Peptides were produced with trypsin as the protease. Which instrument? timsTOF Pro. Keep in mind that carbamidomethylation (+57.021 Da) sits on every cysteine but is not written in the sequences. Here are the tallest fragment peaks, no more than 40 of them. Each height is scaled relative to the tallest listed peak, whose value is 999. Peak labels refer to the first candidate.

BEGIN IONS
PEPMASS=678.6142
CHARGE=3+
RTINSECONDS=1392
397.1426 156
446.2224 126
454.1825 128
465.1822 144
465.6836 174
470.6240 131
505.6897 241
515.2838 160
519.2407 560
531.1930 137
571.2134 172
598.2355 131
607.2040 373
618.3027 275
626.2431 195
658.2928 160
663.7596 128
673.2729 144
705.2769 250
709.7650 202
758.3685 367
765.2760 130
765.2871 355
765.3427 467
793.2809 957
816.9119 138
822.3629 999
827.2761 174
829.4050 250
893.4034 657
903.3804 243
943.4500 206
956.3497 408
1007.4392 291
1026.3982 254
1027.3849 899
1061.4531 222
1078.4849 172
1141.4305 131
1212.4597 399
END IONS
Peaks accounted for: 519.2407 -> y4, 618.3027 -> y5 +V, 765.3427 -> y6 +M(ox), 822.3629 -> y7 +G, 893.4034 -> y8 +A, 1007.4392 -> y9 +N, 1078.4849 -> y10 +A, 607.2040 -> b5, 793.2809 -> b6 +W, 397.1426 -> b6++, 956.3497 -> b7 +Y, 1027.3849 -> b8 +A, 1141.4305 -> b9 +N, 571.2134 -> b9++, 1212.4597 -> b10 +A, 758.3685 -> y7-CH4SO, 829.4050 -> y8-CH4SO, 943.4500 -> y9-CH4SO, 1061.4531 -> y10-NH3, 626.2431 -> b11-H2O++, 765.2871 -> a6
Call: DHCHGWYANAGM(ox)VNEEK
P(correct): 99%
Mods: oxidation on M12
Calculated monoisotopic mass: 2032.8156 Da
Mass error: +2.5 ppm
Share of listed intensity explained: 73%
Backbone bonds with an ion: 9 of 16
Neutral mass: 2032.821 Da